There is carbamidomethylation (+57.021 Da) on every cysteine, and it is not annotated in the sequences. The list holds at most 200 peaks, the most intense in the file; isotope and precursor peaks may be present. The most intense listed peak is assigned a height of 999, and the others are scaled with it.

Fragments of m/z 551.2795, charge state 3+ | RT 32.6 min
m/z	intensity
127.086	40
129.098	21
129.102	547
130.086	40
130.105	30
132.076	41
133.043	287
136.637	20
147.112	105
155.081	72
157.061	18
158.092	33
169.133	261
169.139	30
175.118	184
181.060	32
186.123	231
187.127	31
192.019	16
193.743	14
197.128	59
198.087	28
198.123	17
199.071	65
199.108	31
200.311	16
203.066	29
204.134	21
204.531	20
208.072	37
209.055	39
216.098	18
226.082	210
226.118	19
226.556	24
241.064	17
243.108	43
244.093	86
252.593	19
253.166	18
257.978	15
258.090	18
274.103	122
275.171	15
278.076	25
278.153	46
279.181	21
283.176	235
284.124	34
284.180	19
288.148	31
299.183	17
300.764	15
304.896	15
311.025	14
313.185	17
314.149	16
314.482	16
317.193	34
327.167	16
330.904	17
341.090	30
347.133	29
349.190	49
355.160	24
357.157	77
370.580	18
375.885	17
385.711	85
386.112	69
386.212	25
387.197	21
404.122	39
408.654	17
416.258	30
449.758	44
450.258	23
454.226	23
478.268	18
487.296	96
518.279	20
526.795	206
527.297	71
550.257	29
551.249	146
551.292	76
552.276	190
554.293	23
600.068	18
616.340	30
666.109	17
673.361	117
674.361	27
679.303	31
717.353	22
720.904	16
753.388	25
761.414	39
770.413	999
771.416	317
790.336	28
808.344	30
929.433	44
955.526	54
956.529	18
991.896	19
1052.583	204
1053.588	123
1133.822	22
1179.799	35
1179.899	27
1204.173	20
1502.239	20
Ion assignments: y1 +R at 175.118, y3 +AA at 317.193, y4 +V at 416.258, y5 +A at 487.296, y6 +E at 616.340, y7 +G at 673.361, y8 +P at 770.413, y8++ at 385.711, y9++ +K at 449.758, y10 +G at 955.526, y10++ at 478.268, y11 +P at 1052.583, y11++ at 526.795, b2 +EN at 244.093, b3 +C at 404.122, y1-NH3 at 158.092, y3-H2O at 299.183, y8-NH3 at 753.388, y11-NH3++ at 518.279, b2-H2O at 226.082, b3-H2O at 386.112, a2 at 216.098, internal PG-CO at 127.086, internal PG at 155.081, internal PV-CO at 169.133, internal GK at 186.123, internal PV at 197.128, internal CP at 258.090, internal PGK at 283.176, internal PGE at 284.124, internal AVAA at 313.185, internal PGEA at 355.160, internal CPV at 357.157, internal PGEAV at 454.226, imm. C(cam) at 133.043, internal GK M+1 at 187.127, internal PGK M+1 at 284.180, y8++ M+1 at 386.212, y9++ M+1 at 450.258, y11++ M+1 at 527.297, y7 M+1 at 674.361, y8 M+1 at 771.416, y10 M+1 at 956.529, y11 M+1 at 1053.588
What it could be: {"ENCPVPGKPGEAVAAR": "near certain, 99%"}
Molecular formula: C69H114N22O23S | Calculated mass: 1650.8148 Da | Explained intensity: 63% | Bond coverage: 12 of 15 | Species: Homo sapiens | Residues whose order the peaks leave open: E1-N2, P4-V5

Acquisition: Origin (species): Homo sapiens. Experimental condition: strain: OCI-AML5; material: cells. The protein sample was treated with trypsin for digestion. The peptide ions were fragmented by HCD; the mass spectrometer was Q Exactive HF.